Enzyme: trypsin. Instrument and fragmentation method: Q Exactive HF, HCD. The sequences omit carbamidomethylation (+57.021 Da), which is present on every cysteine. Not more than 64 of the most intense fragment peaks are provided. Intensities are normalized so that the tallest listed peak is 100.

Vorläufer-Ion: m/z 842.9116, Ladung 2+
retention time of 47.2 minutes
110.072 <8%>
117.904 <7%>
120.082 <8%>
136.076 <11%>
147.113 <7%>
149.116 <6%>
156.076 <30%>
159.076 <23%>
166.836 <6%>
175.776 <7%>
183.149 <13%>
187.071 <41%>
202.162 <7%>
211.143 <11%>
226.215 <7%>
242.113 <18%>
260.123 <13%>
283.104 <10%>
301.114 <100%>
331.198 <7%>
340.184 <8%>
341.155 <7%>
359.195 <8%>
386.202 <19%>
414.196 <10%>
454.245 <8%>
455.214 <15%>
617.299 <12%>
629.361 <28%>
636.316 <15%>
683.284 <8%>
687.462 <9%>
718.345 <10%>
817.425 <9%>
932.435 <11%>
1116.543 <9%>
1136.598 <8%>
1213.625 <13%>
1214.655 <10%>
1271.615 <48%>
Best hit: DANIPLEDVTYINAH
ID confidence: 99%
Modifications: none; Formula: C74H113N19O26; Error: -1.0 ppm; Bonds covered: 10 of 14; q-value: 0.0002; Precursor neutral mass: 1683.809 Da; Cleavage: one end was not made by the enzyme
Fragment ions: 110.07 = immonium H; 136.08 = immonium Y; 156.08 = y1; 159.08 = a2; 183.15 = internal IP-CO; 187.07 = b2; 211.14 = internal IP; 283.10 = b3-H2O; 301.11 = b3; 340.18 = internal PLE; 341.16 = y3; 386.20 = a4; 414.20 = b4; 454.25 = y4; 455.21 = internal PLED; 617.30 = y5; 636.32 = y11++; 718.35 = y6; 817.43 = y7; 932.44 = y8; 1271.62 = y11